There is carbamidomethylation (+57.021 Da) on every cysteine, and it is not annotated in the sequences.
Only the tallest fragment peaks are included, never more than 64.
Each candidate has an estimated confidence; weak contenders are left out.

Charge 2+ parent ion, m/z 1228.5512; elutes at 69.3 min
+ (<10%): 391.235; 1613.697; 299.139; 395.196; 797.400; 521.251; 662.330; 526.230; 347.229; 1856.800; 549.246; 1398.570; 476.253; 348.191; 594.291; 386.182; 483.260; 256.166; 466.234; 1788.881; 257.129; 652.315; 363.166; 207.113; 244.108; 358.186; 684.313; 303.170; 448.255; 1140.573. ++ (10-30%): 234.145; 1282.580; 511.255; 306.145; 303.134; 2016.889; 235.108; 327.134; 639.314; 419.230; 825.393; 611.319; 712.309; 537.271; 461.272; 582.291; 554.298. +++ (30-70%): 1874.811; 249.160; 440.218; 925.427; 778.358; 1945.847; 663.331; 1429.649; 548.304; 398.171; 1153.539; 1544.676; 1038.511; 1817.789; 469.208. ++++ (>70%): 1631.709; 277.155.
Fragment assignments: 207.11 is int YA-CO; 234.15 is y2; 235.11 is int YA; 244.11 is int GW; 249.16 is a2; 277.16 is b2; 299.14 is int YY-CO; 306.15 is int YAA; 327.13 is int YY; 347.23 is y3; 363.17 is int YAAG; 386.18 is int AAGW; 398.17 is int YYA; 440.22 is b3; 461.27 is y4; 469.21 is int YYAA; 483.26 is a4; 511.26 is b4; 548.30 is y5; 554.30 is a5; 582.29 is b5; 611.32 is a6; 639.31 is b6; 663.33 is y6; 778.36 is y7; 797.40 is a7; 825.39 is b7; 925.43 is y8; 1038.51 is y9; 1153.54 is y10; 1282.58 is y11; 1429.65 is y12; 1544.68 is y13; 1613.70 is y14-H2O; 1631.71 is y14; 1817.79 is y15; 1856.80 is y16-H2O; 1874.81 is y16; 1945.85 is y17; 2016.89 is y18
Call: IYYAAGWSDFEDLFDDSNISK
Confidence in the match: confident
Elemental formula: C113H154N24O38
Intensity explained: 85%
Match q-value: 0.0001
Protein: Sll0051 protein (sll0051, Q55162)
Location: 102-122
Protein's organism: Synechocystis sp.
Precursor neutral mass: 2455.088 Da

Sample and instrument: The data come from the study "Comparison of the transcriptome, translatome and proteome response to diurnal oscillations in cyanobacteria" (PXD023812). The sample derives from Synechocystis sp. PCC 6803 substr. GT-I. Experimental condition: strain: PCC 6803 substrain GT-I; material: cells; medium: BG-11; setting: turbidostat photobioreactor, artificial day-night light regime, 7% CO2. Protease: trypsin. Which instrument and fragmentation? Q Exactive HF and HCD.